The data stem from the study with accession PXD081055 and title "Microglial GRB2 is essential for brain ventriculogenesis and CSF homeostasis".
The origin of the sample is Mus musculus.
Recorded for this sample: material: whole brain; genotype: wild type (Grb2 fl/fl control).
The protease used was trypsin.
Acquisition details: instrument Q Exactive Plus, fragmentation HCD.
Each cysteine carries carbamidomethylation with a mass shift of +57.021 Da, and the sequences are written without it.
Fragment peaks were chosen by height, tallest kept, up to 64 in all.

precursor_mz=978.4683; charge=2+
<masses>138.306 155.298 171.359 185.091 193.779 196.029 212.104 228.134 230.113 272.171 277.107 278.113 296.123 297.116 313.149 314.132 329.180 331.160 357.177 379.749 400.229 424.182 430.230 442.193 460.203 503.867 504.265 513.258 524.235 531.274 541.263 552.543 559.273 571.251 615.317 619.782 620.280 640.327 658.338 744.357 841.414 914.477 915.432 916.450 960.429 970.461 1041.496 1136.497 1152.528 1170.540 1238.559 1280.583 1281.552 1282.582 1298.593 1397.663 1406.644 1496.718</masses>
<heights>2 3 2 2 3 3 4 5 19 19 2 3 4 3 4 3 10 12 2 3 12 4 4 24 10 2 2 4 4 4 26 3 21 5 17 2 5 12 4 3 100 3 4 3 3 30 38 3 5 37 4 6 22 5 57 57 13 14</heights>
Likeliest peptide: ETTQVVQEAEPESGAQPR
Posterior probability: 0.99
PTMs: none
Theoretical neutral mass: 1954.9232 Da
Bonds covered: 11 of 17
Protein: Protein PRRC2C (Prrc2c, Q3TLH4)
Protein positions: 616-633
Organism: Mus musculus
Precursor neutral mass: 1954.922 Da
Fragment matches: y8 at 841.41; y12 at 1298.59; y13 at 1397.66; y10 at 1041.50; y11 at 1170.54; y9 at 970.46; b5-H2O at 541.26; b4-H2O at 442.19; y12-NH3 at 1281.55; b5 at 559.27; internal TQ at 230.11; y2 at 272.17; y6 at 615.32; y14 at 1496.72; b6-H2O at 640.33; y3 at 400.23; internal TTQ at 331.16; b4 at 460.20; internal TQV at 329.18; y12-H2O at 1280.58; internal QV at 228.13; y11-H2O at 1152.53; a5 at 531.27; b6 at 658.34; internal TTQ-H2O at 313.15; internal TTQV at 430.23; internal TQ-H2O at 212.10; b8 at 915.43; y7 at 744.36; b3-H2O at 314.13; internal VQE at 357.18